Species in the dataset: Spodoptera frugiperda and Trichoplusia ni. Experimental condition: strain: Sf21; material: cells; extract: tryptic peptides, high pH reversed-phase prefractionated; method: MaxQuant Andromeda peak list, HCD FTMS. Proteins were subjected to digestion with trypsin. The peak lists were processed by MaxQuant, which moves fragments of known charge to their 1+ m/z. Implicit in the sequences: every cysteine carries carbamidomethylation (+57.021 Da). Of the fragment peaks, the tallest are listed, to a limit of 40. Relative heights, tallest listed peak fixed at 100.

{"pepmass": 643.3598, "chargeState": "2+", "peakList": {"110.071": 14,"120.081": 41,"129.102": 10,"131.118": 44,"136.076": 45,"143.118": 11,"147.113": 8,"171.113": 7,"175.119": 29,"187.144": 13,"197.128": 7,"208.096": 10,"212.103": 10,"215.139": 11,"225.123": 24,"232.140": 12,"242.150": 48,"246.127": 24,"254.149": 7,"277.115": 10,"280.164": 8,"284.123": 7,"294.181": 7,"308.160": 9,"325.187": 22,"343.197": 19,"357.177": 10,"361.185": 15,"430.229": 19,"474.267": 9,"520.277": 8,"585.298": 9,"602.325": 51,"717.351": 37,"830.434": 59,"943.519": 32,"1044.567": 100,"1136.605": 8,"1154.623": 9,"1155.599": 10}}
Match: IQTILDQIGER
Conf.: firm, 99%
Calculated mass: 1284.7038 Da
Precursor mass error: +1.0 ppm
Bond coverage: 8 of 10
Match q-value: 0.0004
Order not fixed by the main ion series: I1-Q2, G9-E10
Labelled peaks:
mz,ion
175.119,y1
361.185,y3
474.267,y4
602.325,y5
717.351,y6
830.434,y7
943.519,y8
1044.567,y9
242.150,b2
343.197,b3
585.298,y5-NH3
1154.623,y10-H2O
1155.599,y10-NH3
225.123,b2-NH3
325.187,b3-H2O
143.118,int IG-CO
171.113,int IG
187.144,int TI-CO
197.128,int TI-H2O
215.139,int TI
357.177,int LDQ